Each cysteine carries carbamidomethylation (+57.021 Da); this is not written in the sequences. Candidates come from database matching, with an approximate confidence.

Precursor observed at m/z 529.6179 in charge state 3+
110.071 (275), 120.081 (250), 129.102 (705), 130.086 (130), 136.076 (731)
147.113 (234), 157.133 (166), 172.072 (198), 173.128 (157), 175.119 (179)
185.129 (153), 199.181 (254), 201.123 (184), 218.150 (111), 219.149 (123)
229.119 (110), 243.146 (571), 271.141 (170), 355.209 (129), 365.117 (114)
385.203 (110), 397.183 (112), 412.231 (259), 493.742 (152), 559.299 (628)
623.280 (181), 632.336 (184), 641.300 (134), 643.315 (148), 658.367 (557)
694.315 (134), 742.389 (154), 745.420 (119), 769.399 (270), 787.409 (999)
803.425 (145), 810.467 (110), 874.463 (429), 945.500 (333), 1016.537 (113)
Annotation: {"y1-H2O": 129.10, "y7": 874.46, "y8": 945.50, "a2": 199.18, "y1": 147.11, "y5": 632.34, "y1-NH3": 130.09, "y6": 745.42, "y9": 1016.54}
Suggested sequence: LLTDQAAEIAEERK (prob. 0.90)
Precursor mass error: +0.5 ppm; Explained intensity: 24%; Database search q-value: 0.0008; Measured neutral mass: 1585.832 Da; Residues whose order the peaks leave open: L1-Q5, A10-R13

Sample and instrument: Proteolysis: trypsin. MS2 spectra: HCD, acquired on Orbitrap Exploris 480.